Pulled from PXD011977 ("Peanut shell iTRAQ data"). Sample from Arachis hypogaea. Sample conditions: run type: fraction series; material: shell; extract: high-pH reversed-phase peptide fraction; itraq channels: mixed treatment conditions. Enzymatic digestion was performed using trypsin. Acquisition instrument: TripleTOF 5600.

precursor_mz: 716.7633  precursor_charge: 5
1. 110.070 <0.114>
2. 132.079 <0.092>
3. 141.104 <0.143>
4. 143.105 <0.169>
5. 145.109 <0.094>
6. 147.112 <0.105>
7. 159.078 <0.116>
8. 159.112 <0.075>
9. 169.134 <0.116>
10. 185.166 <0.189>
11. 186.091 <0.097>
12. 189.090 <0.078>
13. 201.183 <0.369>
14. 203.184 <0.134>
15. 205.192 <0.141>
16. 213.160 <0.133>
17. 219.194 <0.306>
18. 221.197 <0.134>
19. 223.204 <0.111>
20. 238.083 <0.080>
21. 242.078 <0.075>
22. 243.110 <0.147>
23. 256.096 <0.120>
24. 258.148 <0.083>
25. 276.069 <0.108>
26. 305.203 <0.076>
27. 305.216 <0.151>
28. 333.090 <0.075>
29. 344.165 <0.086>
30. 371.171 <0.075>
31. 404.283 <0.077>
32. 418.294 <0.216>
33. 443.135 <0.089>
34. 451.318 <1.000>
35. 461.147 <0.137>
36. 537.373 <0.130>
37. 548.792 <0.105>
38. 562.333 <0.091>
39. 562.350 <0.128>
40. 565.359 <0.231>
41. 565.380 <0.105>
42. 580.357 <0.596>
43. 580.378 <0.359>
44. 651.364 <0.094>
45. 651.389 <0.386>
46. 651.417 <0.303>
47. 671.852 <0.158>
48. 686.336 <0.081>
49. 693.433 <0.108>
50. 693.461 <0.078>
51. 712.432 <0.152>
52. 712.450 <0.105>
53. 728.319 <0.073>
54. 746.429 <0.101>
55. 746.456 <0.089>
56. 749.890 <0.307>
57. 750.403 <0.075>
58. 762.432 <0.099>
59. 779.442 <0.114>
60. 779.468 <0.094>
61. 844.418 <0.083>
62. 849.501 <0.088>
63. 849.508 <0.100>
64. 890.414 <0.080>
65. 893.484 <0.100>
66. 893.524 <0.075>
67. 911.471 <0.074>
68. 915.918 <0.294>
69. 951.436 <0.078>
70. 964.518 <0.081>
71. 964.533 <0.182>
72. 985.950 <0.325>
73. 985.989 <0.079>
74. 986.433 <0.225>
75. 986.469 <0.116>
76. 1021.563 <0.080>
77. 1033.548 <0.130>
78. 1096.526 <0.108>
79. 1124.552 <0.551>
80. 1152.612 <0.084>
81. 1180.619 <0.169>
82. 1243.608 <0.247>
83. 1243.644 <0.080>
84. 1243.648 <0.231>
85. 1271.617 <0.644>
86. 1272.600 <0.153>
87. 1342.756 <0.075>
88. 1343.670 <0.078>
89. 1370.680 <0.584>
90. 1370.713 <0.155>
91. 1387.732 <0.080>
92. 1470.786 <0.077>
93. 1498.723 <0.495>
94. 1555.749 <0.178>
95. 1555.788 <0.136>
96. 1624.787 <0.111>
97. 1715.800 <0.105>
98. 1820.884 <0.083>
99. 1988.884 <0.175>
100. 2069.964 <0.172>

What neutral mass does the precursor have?
M = (m/z − 1.00728) × 5 = 3578.780 Da.

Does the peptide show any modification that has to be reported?
Yes. To be listed: an iTRAQ 8-plex tag on the N-terminus, carbamidomethylation on C6, carbamidomethylation on C11 and an iTRAQ 8-plex tag on K27.

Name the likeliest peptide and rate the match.
  (+304.21)-LFFHDC(+57.02)FVQGC(+57.02)DASVLVASTGANQAEK(+304.21) (secure)

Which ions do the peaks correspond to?
451.318 = y1; 580.357 = y2; 651.389 = y3; 779.468 = y4; 893.484 = y5; 964.533 = y6; 1021.563 = y7; 418.294 = b1; 565.359 = b2; 712.432 = b3; 849.501 = b4; 964.518 = b5; 1124.552 = b6; 1271.617 = b7; 1370.680 = b8; 1498.723 = b9; 749.890 = b9++; 1555.749 = b10; 1715.800 = b11; 915.918 = b12++; 951.436 = b13++; 1988.884 = b14; 562.350 = y2-H2O; 762.432 = y4-NH3; 985.950 = b14-H2O++; 986.433 = b14-NH3++; 2069.964 = b15-H2O; 537.373 = a2; 159.078 = int(AS); 185.166 = int(VL-CO); 213.160 = int(VL); 243.110 = int(NQ); 461.147 = int(QGC(+57.02)D); 110.070 = imm H

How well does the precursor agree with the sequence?
The deviation from the calculated m/z of 716.7622 is +1.5 ppm.

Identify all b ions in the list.
b1, b2, b3, b4, b5, b6, b7, b8, b9, b10, b11, b12, b13 and b14.

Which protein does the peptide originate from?
Peroxidase (Ahy_A01g003432, A0A445ETI3), residues 65 to 91 (not unique: other genes encoding it, 1).

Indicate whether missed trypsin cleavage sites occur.
Missed sites: 0.